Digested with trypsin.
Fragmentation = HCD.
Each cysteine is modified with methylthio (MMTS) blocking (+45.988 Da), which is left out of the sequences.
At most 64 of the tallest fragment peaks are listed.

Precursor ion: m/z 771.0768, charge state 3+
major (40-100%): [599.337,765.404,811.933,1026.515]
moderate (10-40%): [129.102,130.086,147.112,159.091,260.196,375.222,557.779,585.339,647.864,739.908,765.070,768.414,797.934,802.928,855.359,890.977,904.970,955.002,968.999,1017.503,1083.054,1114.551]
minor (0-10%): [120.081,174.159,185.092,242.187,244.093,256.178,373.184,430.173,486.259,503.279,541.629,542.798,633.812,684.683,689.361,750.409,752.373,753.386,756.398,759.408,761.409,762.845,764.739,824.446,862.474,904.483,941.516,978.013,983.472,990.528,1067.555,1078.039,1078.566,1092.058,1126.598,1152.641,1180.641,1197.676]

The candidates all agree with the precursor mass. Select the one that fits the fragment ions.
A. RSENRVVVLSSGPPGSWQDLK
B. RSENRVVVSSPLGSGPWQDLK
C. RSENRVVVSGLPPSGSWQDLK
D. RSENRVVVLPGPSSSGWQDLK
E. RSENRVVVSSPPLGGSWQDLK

Choice C (RSENRVVVSGLPPSGSWQDLK).

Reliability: high
What each peak is: 1026.515 -> b19++, 599.337 -> b11++, 765.404 -> p-NH3+++, 811.933 -> b16++, 260.196 -> y2, 129.102 -> y1-H2O, 147.112 -> y1, 1114.551 -> y10, 557.779 -> y10++, 159.091 -> imm W, 904.970 -> b17++, 765.070 -> p-H2O+++, 968.999 -> b18++, 375.222 -> y3, 768.414 -> b15++, 1083.054 -> b20++, 1017.503 -> y9, 802.928 -> b16-H2O++, 739.908 -> b14++, 647.864 -> b12++, 130.086 -> y1-NH3, 1180.641 -> b11-NH3, 503.279 -> y4, 430.173 -> int WQD, 185.092 -> int PS, 542.798 -> b10++, 1197.676 -> b11, 244.093 -> int EN, 1067.555 -> b10-NH3, 373.184 -> b3, 242.187 -> y2-H2O, 256.178 -> int RV, 759.408 -> b15-H2O++, 689.361 -> y5, 486.259 -> y4-NH3, 904.483 -> y17-NH3++, 824.446 -> b7-NH3